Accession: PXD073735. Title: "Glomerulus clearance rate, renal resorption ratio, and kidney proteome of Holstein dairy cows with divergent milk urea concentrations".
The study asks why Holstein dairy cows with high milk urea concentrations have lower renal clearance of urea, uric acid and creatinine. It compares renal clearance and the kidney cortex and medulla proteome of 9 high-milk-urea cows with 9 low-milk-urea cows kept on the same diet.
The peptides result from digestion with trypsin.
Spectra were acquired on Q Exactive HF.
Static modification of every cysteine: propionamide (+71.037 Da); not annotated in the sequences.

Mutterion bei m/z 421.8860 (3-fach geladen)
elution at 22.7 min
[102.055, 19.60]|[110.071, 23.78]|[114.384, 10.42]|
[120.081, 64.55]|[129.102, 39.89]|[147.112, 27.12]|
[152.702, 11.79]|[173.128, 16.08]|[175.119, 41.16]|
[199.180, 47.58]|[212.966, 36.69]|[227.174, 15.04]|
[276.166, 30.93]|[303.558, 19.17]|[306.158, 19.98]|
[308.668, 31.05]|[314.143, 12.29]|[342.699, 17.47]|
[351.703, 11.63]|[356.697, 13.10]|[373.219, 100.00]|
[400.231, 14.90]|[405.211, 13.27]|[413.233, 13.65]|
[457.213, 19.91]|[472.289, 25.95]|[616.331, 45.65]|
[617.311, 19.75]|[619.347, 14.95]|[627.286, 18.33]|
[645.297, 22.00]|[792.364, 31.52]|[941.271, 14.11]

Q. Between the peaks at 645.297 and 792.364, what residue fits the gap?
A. A residue mass of 147.068, that of phenylalanine (F), matches the observed gap of 147.067.

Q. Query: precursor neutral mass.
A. Subtract 1.00728 from the m/z and multiply the result by 3: 1262.636 Da.

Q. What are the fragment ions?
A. 175.119 (y1), 276.166 (y2), 373.219 (y3), 472.289 (y4), 619.347 (y5), 457.213 (b4), 645.297 (b6), 792.364 (b7), 627.286 (b6-H2O), 314.143 (b6-H2O++), 102.055 (immonium E), 120.081 (immonium F)

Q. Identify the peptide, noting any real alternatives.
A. RGNETSFVPTR, probability 99%

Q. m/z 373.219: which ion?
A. Identity of m/z 373.219: y3 - the last 3 residues (PTR), charge 1+.

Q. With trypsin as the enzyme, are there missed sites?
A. The peptide has 1, after R1.

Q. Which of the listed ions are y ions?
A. y1, y2, y3, y4 and y5.